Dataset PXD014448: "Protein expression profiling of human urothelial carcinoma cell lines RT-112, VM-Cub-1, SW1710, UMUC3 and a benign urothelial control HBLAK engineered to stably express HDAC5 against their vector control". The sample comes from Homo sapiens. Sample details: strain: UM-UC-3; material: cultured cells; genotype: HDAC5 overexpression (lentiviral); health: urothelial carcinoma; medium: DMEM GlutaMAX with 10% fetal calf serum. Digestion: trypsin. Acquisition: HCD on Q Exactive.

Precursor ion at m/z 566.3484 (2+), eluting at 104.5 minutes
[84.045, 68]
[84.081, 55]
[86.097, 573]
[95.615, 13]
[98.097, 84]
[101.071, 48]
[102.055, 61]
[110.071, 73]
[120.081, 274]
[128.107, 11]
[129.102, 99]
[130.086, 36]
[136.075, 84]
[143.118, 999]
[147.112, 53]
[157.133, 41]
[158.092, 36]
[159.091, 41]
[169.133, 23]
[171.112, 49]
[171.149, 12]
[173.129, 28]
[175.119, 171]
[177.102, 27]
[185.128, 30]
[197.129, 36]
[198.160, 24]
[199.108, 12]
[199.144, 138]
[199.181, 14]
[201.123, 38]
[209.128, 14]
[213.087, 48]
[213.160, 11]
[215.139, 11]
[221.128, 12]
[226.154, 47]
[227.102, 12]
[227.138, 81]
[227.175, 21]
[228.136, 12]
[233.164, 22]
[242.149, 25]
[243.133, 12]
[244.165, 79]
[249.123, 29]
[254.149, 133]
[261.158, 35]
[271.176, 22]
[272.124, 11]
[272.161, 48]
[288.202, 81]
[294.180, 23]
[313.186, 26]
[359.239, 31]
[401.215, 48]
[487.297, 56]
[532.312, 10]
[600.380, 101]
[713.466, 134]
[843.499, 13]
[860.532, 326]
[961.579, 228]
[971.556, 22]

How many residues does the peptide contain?
Its length is 9 residues.

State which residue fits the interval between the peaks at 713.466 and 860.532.
The peaks are 147.066 apart, matching phenylalanine (F) with residue mass 147.068.

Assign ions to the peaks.
175.119 = y1 +R; 288.202 = y2 +I; 359.239 = y3 +A; 487.297 = y4 +Q; 600.380 = y5 +L; 713.466 = y6 +L; 860.532 = y7 +F; 961.579 = y8 +T; 171.112 = b1 +[Carbamidomethyl]-I; 272.161 = b2 +T; 532.312 = b4 +FL; 158.092 = y1-NH3; 271.176 = y2-NH3; 843.499 = y7-NH3; 254.149 = b2-H2O; 401.215 = b3-H2O; 143.118 = a1; 244.165 = a2; 157.133 = internal AI-CO; 185.128 = internal AI; 199.181 = internal LL-CO; 221.128 = internal TF-CO; 227.175 = internal LL; 233.164 = internal FL-CO; 242.149 = internal LQ; 249.123 = internal TF; 261.158 = internal FL; 313.186 = internal LQA; 84.045 = imm Q-NH3; 86.097 = imm L/I; 101.071 = imm Q; 120.081 = imm F

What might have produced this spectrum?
{"[Carbamidomethyl]-ITFLLQAIR": "fairly confident"}

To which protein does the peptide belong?
Importin-5 (IPO5, O00410), residues 42 to 50.

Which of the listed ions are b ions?
b1, b2 and b4.

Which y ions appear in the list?
y1, y2, y3, y4, y5, y6, y7 and y8.